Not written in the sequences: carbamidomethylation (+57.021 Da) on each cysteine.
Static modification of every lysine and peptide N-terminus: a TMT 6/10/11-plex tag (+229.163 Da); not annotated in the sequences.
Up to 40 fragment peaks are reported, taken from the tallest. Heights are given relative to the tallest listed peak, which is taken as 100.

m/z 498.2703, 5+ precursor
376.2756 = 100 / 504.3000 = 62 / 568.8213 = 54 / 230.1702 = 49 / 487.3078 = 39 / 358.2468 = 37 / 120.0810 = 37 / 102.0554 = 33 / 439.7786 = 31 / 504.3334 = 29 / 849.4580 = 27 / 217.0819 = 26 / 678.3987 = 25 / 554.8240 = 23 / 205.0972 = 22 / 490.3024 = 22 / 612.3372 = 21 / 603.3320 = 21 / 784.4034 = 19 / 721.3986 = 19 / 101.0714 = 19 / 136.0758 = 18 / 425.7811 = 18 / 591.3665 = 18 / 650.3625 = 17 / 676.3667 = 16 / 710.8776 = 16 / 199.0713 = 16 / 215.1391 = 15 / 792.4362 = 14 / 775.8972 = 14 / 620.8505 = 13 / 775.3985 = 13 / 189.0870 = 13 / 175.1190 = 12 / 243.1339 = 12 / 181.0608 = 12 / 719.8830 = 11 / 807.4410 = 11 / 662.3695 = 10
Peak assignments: {"y1": 376.2756, "y2": 504.3334, "y3": 591.3665, "y4": 678.3987, "y5": 807.4410, "b2++": 358.2468, "b3++": 439.7786, "b4++": 504.3000, "b5++": 568.8213, "b6++": 612.3372, "b7++": 676.3667, "b8++": 719.8830, "b9++": 784.4034, "y2-NH3": 487.3078, "b6-H2O++": 603.3320, "b8-H2O++": 710.8776, "b9-H2O++": 775.3985, "b9-NH3++": 775.8972, "int. ES-CO": 189.0870, "int. ES-H2O": 199.0713, "int. EL-CO": 215.1391, "int. ES": 217.0819, "int. EL": 243.1339, "Q immonium": 101.0714, "E immonium": 102.0554, "Y immonium": 136.0758, "cleaved tag": 230.1702}
What it could be:
1) QKYEESQSELESSQK (confidence 99%)
PTMs: only the fixed ones
Chemical formula: C98[13C]12H178N23[15N]3O38
Matched intensity: 75%
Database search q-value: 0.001
Precursor neutral mass: 2486.315 Da

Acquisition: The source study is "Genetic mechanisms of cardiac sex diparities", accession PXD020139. Sample: Mus musculus. Sample details: material: heart; mixed conditions: sexes and strains or genotypes in one TMT set; fraction: 3. Peptides were generated by digestion with trypsin. Tandem mass spectra were obtained on Q Exactive HF by means of HCD fragmentation.